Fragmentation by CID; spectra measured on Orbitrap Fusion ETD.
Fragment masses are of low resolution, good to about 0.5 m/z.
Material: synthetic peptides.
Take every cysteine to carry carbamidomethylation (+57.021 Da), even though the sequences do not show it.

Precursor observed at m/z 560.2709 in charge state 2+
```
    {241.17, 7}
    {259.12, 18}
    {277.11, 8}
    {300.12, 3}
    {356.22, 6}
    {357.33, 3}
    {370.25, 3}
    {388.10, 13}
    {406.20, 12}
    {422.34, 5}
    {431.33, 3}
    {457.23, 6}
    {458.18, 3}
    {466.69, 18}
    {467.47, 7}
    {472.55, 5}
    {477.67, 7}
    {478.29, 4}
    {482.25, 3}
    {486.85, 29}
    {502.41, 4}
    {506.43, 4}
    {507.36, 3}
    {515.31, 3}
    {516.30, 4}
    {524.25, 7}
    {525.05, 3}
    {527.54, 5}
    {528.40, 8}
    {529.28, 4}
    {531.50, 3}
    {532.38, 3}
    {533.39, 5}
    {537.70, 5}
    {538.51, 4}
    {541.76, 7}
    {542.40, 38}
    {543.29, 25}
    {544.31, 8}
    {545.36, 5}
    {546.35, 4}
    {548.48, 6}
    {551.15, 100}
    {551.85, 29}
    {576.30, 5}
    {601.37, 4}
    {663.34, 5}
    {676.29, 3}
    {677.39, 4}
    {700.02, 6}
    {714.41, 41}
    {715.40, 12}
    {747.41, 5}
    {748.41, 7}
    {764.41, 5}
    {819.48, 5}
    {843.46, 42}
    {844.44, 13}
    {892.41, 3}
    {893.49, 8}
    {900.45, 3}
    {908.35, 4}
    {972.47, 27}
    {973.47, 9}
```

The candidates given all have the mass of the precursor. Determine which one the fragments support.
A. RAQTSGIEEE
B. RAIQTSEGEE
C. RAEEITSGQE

It is A, RAQTSGIEEE.

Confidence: almost certain
Explained peaks:
y2-18	259.12
y2	277.11
b3	356.22
y3-18	388.10
y3	406.20
b4	457.23
b9^2+	486.85
a5	516.30
b5	544.31
parent-18^2+	551.15
y5	576.30
b6	601.37
y6	663.34
b7	714.41
b7 iso1	715.40
y7	764.41
b8	843.46
b8 iso1	844.44
y8	892.41
b9	972.47
b9 iso1	973.47